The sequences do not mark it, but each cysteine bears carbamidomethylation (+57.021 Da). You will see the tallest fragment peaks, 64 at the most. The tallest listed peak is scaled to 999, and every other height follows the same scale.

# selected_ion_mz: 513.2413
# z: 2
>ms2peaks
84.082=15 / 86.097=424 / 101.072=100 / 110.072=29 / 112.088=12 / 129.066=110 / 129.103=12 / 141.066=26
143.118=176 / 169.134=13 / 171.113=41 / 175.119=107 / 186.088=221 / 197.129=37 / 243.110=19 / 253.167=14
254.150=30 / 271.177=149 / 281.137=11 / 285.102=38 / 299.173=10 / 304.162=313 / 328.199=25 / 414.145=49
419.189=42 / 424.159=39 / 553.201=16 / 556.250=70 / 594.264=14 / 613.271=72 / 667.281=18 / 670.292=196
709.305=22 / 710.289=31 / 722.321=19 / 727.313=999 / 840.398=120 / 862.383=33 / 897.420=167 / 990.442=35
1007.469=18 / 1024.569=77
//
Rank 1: GAGLGGGHDER
ID confidence: 99%
Mods: none; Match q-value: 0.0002; Protein match: ATP-dependent zinc metalloprotease FtsH (ftsH1, A0ABY3Z1S7); Location: 280-290; Observed mass: 1024.468 Da; Order not shown by the fragments: G1-A2
Assignments: immonium L/I = 86.097, a2 = 101.072, immonium H = 110.072, immonium R-NH3 = 112.088, b2 = 129.066, internal GL-CO = 143.118, internal GL = 171.113, y1 = 175.119, b3 = 186.088, a4 = 271.177, b4 = 299.173, y2 = 304.162, y3 = 419.189, y4 = 556.250, y5 = 613.271, y6 = 670.292, y7-H2O = 709.305, y7-NH3 = 710.289, b9 = 722.321, y7 = 727.313, y8 = 840.398, y9 = 897.420

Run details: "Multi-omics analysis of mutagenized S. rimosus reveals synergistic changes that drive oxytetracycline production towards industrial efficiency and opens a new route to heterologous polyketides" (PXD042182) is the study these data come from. Organism: Streptomyces rimosus subsp. rimosus. Sample conditions: material: cells. Proteolytic enzyme: trypsin. The instrument used was Q Exactive HF. These are deconvoluted peaks, so an ion of higher charge, the precursor included, can appear at its 1+ m/z.